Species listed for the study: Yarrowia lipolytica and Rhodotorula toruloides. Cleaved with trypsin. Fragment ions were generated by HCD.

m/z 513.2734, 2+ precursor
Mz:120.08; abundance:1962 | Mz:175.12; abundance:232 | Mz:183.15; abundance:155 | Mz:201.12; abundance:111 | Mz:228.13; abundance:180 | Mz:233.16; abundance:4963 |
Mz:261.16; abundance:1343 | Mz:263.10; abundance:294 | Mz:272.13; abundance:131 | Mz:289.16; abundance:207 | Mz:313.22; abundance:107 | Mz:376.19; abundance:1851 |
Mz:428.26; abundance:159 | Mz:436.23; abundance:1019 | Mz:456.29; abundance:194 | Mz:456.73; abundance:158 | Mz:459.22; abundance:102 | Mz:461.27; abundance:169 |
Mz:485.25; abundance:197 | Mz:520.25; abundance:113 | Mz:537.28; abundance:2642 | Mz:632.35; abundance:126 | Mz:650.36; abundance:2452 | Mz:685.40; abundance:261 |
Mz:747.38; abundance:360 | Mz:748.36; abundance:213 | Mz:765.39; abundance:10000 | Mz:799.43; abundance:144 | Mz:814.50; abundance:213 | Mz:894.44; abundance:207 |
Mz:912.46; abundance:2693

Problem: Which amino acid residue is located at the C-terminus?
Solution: Arginine, R.

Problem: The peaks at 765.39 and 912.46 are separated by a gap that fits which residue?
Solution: For a gap of 147.07, the match is phenylalanine (F), with residue mass 147.07.

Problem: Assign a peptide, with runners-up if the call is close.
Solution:
#1 LFDLTFNR (0.99)

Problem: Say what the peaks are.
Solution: 175.12 y1, 289.16 y2, 436.23 y3, 537.28 y4, 650.36 y5, 765.39 y6, 912.46 y7, 456.73 y7++, 261.16 b2, 376.19 b3, 272.13 y2-NH3, 520.25 y4-NH3, 632.35 y5-H2O, 747.38 y6-H2O, 748.36 y6-NH3, 894.44 y7-H2O, 233.16 a2, 263.10 FD internal, 120.08 imm F